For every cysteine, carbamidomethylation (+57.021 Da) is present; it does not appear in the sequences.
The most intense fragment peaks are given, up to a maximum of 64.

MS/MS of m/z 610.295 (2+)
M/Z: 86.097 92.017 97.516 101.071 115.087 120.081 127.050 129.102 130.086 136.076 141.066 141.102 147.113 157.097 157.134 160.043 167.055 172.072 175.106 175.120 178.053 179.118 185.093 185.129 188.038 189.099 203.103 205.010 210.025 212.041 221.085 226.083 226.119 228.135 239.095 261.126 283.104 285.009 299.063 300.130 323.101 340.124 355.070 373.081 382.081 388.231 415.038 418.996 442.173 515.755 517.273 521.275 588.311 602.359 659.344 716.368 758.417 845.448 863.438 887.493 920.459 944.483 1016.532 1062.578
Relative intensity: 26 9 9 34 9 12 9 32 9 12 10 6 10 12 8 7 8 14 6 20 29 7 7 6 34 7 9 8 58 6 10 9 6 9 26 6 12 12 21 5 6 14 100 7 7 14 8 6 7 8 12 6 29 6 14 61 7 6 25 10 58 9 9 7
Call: GNQGFGAAEAAAR (0.99)
PTMs: none
Molecular formula: C50H78N18O18
Calculated mass: 1218.5741 Da
Explained intensity: 34%
Bond coverage: 9 of 12
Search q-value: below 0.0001
Observed mass: 1218.575 Da
Assigned peaks: imm(Q) (101.07), imm(F) (120.08), b2+ (172.07), y1+ (175.12), b3-NH3+ (283.10), b3+ (300.13), b4-NH3+ (340.12), y4+ (388.23), y11-H2O++ (515.76), y5+ (517.27), y6+ (588.31), y7+ (659.34), y8+ (716.37), y9+ (863.44), y10+ (920.46)

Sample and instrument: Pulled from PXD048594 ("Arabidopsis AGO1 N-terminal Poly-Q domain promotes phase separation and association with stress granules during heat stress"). Sample source (organism): Arabidopsis thaliana. Recorded for this sample: material: seedlings, GFP immunoprecipitate. Cleaved with trypsin. Instrument for these spectra: Q Exactive Plus.